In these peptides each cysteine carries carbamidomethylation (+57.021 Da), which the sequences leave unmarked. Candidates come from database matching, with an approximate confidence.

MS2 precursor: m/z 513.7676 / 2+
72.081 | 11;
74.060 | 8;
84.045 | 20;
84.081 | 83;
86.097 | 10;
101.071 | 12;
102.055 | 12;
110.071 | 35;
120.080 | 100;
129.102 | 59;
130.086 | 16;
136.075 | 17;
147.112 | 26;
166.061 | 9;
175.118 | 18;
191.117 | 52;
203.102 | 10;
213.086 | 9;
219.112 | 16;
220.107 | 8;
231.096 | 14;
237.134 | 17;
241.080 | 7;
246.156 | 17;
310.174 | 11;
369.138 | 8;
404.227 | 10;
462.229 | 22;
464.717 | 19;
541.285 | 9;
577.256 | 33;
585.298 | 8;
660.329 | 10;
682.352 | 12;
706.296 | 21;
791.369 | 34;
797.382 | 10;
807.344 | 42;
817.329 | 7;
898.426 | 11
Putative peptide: KTDGPAFYK, confident
Molecular formula: C48H71N11O14
Calculated monoisotopic mass: 1025.5182 Da
Precursor mass error: +2.4 ppm
Backbone bonds with an ion: 5 of 8
Stretches of unproven order: G4-F7
Peaks accounted for: 147.112 -> y1, 310.174 -> y2, 682.352 -> y6, 797.382 -> y7, 898.426 -> y8, 129.102 -> y1-H2O, 130.086 -> y1-NH3, 74.060 -> Imm-T, 84.081 -> Imm-K-NH3, 120.080 -> Imm-F, 136.075 -> Imm-Y

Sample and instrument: The origin of the sample is Mytilus edulis. Sample details: material: digestive gland mitochondria; extract: phosphoprotein enrichment; treatment: normoxic control. The sample was digested using trypsin. The instrument was Q Exactive.